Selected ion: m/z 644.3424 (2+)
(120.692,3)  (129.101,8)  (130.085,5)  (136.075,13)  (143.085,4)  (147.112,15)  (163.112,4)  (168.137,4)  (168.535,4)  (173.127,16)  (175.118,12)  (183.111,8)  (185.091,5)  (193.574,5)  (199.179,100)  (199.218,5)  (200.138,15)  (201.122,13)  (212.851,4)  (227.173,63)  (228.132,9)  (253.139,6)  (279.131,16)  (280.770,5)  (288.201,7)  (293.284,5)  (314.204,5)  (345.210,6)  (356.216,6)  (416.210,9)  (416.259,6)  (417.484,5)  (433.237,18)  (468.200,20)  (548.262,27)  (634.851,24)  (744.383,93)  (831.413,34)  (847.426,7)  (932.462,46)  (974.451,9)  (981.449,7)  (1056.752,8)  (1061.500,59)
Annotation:
147.112	y1
433.237	y4
548.262	y5
744.383	y7
831.413	y8
416.210	y8^2+
932.462	y9
1061.500	y10
227.173	b2
356.216	b3
129.101	y1-18
130.085	y1-17
200.138	y2-18
201.122	y2-17
199.179	a2
185.091	internal-SP
What it could be:
1. LLETSPVDSQAK: 0.99
Modifications: none
Chemical formula: C55H94N14O21
Theoretical neutral mass: 1286.6718 Da
Precursor mass error: -1.2 ppm
Bond coverage: 7 of 11
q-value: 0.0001
Precursor neutral mass: 1286.670 Da
Order not fixed by the main ion series: P6-V7, S9-A11

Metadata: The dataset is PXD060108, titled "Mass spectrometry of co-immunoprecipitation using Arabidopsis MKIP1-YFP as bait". Source species: Arabidopsis thaliana. Sample conditions: strain: Col-0; extract: anti-YFP co-immunoprecipitate. Digestion was done with trypsin. Tandem mass spectra were obtained on Q Exactive. Charge deconvolution was applied to those fragments whose charge was readable.